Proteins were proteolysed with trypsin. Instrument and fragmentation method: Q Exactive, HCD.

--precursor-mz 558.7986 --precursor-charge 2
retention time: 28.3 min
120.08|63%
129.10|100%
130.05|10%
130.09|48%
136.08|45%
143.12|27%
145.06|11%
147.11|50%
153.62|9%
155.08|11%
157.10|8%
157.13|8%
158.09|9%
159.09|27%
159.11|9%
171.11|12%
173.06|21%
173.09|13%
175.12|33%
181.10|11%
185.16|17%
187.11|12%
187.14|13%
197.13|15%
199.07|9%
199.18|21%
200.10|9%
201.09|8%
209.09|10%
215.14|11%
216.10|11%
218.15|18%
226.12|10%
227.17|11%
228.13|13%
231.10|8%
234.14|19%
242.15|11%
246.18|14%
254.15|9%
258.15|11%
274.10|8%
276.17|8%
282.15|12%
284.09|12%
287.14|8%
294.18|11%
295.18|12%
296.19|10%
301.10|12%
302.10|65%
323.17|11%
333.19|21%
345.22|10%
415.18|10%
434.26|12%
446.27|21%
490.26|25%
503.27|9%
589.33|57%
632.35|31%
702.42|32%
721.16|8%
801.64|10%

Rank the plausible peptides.
DGEIIVGSQAK (confidence 99%)

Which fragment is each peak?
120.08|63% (none)
129.10|100% (y1-H2O)
130.05|10% (none)
130.09|48% (y1-NH3)
136.08|45% (none)
143.12|27% (none)
145.06|11% (a2)
147.11|50% (y1)
153.62|9% (none)
155.08|11% (none)
157.10|8% (none)
157.13|8% (none)
158.09|9% (none)
159.09|27% (none)
159.11|9% (none)
171.11|12% (none)
173.06|21% (b2)
173.09|13% (none)
175.12|33% (none)
181.10|11% (none)
185.16|17% (none)
187.11|12% (none)
187.14|13% (none)
197.13|15% (none)
199.07|9% (none)
199.18|21% (none)
200.10|9% (none)
201.09|8% (none)
209.09|10% (none)
215.14|11% (none)
216.10|11% (none)
218.15|18% (y2)
226.12|10% (none)
227.17|11% (none)
228.13|13% (none)
231.10|8% (none)
234.14|19% (none)
242.15|11% (none)
246.18|14% (none)
254.15|9% (none)
258.15|11% (none)
274.10|8% (a3)
276.17|8% (none)
282.15|12% (none)
284.09|12% (b3-H2O)
287.14|8% (none)
294.18|11% (none)
295.18|12% (none)
296.19|10% (none)
301.10|12% (none)
302.10|65% (b3)
323.17|11% (none)
333.19|21% (none)
345.22|10% (none)
415.18|10% (b4)
434.26|12% (none)
446.27|21% (none)
490.26|25% (y5)
503.27|9% (none)
589.33|57% (y6)
632.35|31% (none)
702.42|32% (y7)
721.16|8% (none)
801.64|10% (none)

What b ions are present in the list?
b2, b3 and b4.

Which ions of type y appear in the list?
y1, y2, y5, y6 and y7.